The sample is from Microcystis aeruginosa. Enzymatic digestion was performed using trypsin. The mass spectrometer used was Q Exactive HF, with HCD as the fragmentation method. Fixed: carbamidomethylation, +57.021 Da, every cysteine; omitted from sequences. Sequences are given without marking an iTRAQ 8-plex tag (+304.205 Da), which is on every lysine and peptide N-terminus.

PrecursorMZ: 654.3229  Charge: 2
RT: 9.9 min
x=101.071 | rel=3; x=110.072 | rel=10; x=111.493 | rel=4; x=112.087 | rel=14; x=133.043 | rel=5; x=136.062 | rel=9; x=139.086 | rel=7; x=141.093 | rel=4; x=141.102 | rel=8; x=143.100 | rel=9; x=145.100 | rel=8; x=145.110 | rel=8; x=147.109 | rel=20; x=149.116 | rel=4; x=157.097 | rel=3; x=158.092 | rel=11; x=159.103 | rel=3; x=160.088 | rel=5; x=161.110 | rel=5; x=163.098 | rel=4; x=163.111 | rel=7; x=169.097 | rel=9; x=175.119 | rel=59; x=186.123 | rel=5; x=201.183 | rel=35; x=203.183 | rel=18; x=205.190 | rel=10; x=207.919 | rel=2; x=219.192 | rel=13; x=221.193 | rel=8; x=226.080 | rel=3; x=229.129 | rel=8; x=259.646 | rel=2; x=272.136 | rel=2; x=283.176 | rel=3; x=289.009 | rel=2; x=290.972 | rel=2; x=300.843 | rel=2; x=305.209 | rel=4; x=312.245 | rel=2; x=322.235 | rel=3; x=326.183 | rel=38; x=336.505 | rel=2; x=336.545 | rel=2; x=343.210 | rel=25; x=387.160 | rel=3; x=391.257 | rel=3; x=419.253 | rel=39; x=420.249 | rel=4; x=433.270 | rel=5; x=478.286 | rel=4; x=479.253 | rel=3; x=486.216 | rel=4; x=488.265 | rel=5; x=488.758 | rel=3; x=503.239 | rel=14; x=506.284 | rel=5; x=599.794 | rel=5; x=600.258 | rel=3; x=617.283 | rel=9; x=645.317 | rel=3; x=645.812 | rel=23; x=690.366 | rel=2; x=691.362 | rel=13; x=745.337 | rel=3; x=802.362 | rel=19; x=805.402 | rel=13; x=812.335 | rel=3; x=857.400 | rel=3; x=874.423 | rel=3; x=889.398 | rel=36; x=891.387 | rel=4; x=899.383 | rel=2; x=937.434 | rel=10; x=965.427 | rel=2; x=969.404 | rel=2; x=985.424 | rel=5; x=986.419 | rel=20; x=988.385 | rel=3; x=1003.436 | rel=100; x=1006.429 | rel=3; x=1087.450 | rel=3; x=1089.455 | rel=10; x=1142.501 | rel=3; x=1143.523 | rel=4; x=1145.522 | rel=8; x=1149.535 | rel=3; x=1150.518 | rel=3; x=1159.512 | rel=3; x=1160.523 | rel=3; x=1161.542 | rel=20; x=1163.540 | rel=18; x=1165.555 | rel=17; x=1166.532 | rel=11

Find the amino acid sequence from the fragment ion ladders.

The precursor m/z of 654.3229 at charge 2+ translates to a neutral mass of 1306.631 Da.

y series from the C-terminal end, starting value H2O + H+ (19.018):
y1 175.119: +156.101 = R
y3 343.210: +168.091 = a gap that fits A + P (order open)
y4 503.239: +160.029 = C(+57.02)
y5 617.283: +114.044 = N
y6 745.337: +128.054 = Q
y7 802.362: +57.025 = G
y8 889.398: +87.036 = S
From the last y ion up to MH+: 418.24 = N with the terminal +304.21

b ions read from the N-terminal end; the starting point is a proton (1.007):
b1 419.253: +418.246 = N with the terminal +304.21
b2 506.284: +87.031 = S
b4 691.362: +185.078 = a gap that fits A + N, or G + Q (order open)
b5 805.402: +114.040 = N
b6 965.427: +160.025 = C(+57.02)
Delta mass, final b ion to full peptide (MH+ minus water): 324.20 = residues not identified by this step

Sequence with mass gaps: NSGQNC<168.091>R.

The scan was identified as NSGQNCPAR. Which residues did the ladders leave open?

- PA: calculated 168.090, observed 168.091
Total: 1306.635 Da calculated, 1306.631 Da from the precursor.

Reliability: 99%
Identified fragments: 101.07 is immonium Q | 112.09 is immonium R-NH3 | 133.04 is immonium C(cam) | 158.09 is y1-NH3 | 175.12 is y1 | 229.13 is y2-NH3 | 305.21 is cleaved tag | 326.18 is y3-NH3 | 343.21 is y3 | 387.16 is SGQN internal | 391.26 is a1 | 419.25 is b1 | 478.29 is a2 | 486.22 is y4-NH3 | 503.24 is y4 | 506.28 is b2 | 600.26 is y5-NH3 | 617.28 is y5 | 645.32 is parent-H2O 2+ | 645.81 is parent-NH3 2+ | 691.36 is b4 | 745.34 is y6 | 802.36 is y7 | 805.40 is b5 | 889.40 is y8 | 965.43 is b6